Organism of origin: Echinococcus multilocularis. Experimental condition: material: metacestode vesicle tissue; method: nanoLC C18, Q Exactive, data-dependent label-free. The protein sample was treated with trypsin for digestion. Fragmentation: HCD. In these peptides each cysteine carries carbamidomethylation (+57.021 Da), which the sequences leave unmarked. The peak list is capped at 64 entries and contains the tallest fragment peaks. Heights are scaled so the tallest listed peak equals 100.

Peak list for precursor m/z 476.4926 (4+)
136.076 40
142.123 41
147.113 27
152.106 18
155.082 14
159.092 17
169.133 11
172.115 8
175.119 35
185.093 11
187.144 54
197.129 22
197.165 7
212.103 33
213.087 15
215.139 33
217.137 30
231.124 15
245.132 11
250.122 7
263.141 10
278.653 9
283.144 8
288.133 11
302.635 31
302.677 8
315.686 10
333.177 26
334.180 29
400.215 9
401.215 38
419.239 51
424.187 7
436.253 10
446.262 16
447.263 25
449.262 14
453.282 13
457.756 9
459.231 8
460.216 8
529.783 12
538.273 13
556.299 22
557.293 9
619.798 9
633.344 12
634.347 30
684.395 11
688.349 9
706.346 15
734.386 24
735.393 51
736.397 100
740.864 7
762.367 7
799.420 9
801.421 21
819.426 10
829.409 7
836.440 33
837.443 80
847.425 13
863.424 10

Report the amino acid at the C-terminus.
That is arginine (R).

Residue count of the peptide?
It contains 15 residues.

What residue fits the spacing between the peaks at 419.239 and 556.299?
Gap: 137.060 | Match: histidine (H) | Residue mass: 137.059

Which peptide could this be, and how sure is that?
KIPNPDYFEDKHPFR (99%)

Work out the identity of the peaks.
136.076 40 imm(Y)
142.123 41 ?
147.113 27 ?
152.106 18 ?
155.082 14 ?
159.092 17 ?
169.133 11 ?
172.115 8 ?
175.119 35 y1
185.093 11 ?
187.144 54 ?
197.129 22 ?
197.165 7 ?
212.103 33 ?
213.087 15 ?
215.139 33 ?
217.137 30 ?
231.124 15 ?
245.132 11 ?
250.122 7 ?
263.141 10 ?
278.653 9 y4 2+
283.144 8 ?
288.133 11 ?
302.635 31 ?
302.677 8 ?
315.686 10 ?
333.177 26 ?
334.180 29 ?
400.215 9 y6 2+
401.215 38 ?
419.239 51 y3
424.187 7 ?
436.253 10 b4-NH3
446.262 16 ?
447.263 25 ?
449.262 14 ?
453.282 13 b4
457.756 9 ?
459.231 8 ?
460.216 8 ?
529.783 12 ?
538.273 13 y8 2+
556.299 22 y4
557.293 9 ?
619.798 9 y9 2+
633.344 12 ?
634.347 30 ?
684.395 11 y5
688.349 9 ?
706.346 15 ?
734.386 24 ?
735.393 51 ?
736.397 100 ?
740.864 7 ?
762.367 7 ?
799.420 9 y6
801.421 21 ?
819.426 10 ?
829.409 7 ?
836.440 33 ?
837.443 80 ?
847.425 13 ?
863.424 10 ?

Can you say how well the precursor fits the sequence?
The error is -0.6 ppm, given a calculated m/z of 476.4929.

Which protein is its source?
Calnexin (EmuJ_000875100, A0A068YFY2), residues 391 to 405.